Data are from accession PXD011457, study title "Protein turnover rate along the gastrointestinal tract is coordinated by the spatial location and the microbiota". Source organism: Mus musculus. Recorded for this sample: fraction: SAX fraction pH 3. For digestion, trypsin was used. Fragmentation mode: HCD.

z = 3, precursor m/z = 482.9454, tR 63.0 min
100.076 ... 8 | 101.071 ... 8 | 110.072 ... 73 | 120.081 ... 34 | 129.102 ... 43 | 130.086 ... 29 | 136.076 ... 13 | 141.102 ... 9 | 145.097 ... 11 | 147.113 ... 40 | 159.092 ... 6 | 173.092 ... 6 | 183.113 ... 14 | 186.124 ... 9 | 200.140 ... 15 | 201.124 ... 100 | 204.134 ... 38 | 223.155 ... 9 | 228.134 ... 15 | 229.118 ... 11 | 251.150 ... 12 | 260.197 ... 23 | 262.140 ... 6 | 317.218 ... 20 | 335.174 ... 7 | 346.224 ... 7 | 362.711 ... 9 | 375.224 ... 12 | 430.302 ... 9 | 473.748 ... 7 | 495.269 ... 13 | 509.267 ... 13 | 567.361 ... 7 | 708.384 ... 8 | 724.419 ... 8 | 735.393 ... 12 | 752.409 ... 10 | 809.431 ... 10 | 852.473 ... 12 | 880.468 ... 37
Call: ATLRYFQHLLGK - 99%
PTMs: none
Calculated mass: 1445.8143 Da
Protein match: Hypoxia up-regulated protein 1 (Hyou1, Q9JKR6)
Precursor neutral mass: 1445.814 Da
Order not shown by the fragments: A1-T2, L3-F6
Fragment matches: 101.071 is Imm-Q; 110.072 is Imm-H; 120.081 is Imm-F; 129.102 is y1-H2O; 130.086 is y1-NH3; 136.076 is Imm-Y; 145.097 is a2; 147.113 is y1; 173.092 is b2; 186.124 is y2-H2O; 204.134 is y2; 223.155 is int HL-CO; 251.150 is int HL; 317.218 is y3; 430.302 is y4; 509.267 is b8²⁺; 567.361 is y5; 724.419 is a6; 752.409 is b6; 852.473 is a7; 880.468 is b7